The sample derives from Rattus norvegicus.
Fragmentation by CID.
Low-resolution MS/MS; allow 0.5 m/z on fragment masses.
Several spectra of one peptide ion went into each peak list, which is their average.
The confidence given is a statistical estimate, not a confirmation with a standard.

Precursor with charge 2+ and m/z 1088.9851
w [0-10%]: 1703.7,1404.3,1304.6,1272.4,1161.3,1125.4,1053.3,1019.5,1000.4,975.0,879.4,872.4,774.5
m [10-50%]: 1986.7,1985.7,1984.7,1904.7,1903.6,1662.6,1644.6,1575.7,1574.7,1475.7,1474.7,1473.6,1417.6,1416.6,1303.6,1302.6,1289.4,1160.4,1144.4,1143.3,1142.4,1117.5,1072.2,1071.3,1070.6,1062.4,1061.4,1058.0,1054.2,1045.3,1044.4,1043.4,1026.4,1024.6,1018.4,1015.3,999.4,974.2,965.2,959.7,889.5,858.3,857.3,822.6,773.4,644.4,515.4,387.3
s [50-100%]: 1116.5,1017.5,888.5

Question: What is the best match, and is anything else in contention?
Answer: TEQDETGNWVEDEEQIVR (very strong, 99%)

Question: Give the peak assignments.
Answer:
y8	1017.5
y9	1116.5
y7	888.5
y8 13C	1018.4
y10	1302.6
y12	1473.6
b9	1061.4
y9 13C	1117.5
y12 13C	1474.7
y13	1574.7
y16++	974.2
y6	773.4
b9-NH3	1044.4
y10 13C	1303.6
b9 13C	1062.4
y13 13C	1575.7
y5	644.4
y7 13C	889.5
b10	1160.4
y4	515.4
y11	1416.6
b9-H2O	1043.4
y8-H2O	999.4
b11	1289.4
b9-NH3 13C	1045.3
b10-H2O	1142.4
b8-NH3	858.3
b14-H2O	1644.6
y11 13C	1417.6
b14	1662.6
b8-H2O	857.3
y3	387.3
y6 13C	774.5
b11-NH3	1272.4
y14	1703.7
b10 13C	1161.3

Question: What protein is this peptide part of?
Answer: Dihydropyrimidine dehydrogenase [NADP(+)] (Dpyd, O89000), residues 411 to 428.

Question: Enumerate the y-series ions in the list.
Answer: y3, y4, y5, y6, y7, y8, y9, y10, y11, y12, y13, y14 and y16.

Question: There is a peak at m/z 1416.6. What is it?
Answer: m/z 1416.6 corresponds to y11, i.e. the last 11 residues (NWVEDEEQIVR), charge 1+.